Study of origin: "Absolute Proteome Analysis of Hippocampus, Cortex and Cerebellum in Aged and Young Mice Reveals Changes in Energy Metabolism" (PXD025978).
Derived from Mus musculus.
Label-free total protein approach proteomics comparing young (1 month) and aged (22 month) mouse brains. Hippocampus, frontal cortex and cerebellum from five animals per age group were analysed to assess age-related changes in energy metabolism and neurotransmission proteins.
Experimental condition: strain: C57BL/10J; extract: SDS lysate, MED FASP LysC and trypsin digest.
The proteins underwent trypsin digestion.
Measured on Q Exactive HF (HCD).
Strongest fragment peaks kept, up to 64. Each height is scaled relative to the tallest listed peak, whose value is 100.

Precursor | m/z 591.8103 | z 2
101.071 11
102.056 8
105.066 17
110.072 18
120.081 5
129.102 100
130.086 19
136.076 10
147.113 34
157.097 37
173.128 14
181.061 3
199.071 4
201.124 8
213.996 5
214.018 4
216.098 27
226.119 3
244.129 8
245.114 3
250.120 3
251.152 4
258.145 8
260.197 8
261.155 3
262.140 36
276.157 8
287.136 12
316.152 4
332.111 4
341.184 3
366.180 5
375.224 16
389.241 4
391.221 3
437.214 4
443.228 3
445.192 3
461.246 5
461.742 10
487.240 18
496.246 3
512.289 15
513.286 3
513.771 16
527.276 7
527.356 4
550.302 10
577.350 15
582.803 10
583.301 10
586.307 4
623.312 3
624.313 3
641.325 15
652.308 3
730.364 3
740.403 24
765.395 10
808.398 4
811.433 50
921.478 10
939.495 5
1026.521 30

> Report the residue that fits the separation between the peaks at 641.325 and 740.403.
Spacing 99.078 -> valine (V), residue mass 99.068.

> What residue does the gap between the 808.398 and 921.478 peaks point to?
The distance between the peaks is 113.080, which fits the residue mass of leucine or isoleucine (L/I), 113.084.

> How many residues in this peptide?
Residue count: 11.

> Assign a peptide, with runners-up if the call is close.
GVSQAVEHIN[+0.9840]K
Confidence: 0.99

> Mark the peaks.
101.07 -> imm. Q, 102.06 -> imm. E, 110.07 -> imm. H, 129.10 -> a2, 130.09 -> y1-NH3, 147.11 -> y1, 157.10 -> b2, 216.10 -> internal-SQ, 226.12 -> b3-H2O, 244.13 -> b3, 245.11 -> y2-NH3, 251.15 -> internal-HI, 262.14 -> y2, 287.14 -> internal-SQA, 366.18 -> internal-VEH, 375.22 -> y3, 437.21 -> internal-AVEH, 443.23 -> b5, 461.25 -> b9^2+, 461.74 -> y8-NH3^2+, 512.29 -> y4, 513.77 -> y9^2+, 582.80 -> precursor-H2O^2+, 583.30 -> precursor-NH3^2+, 623.31 -> y5-H2O, 641.33 -> y5, 740.40 -> y6, 808.40 -> b8, 811.43 -> y7, 921.48 -> b9, 939.50 -> y8, 1026.52 -> y9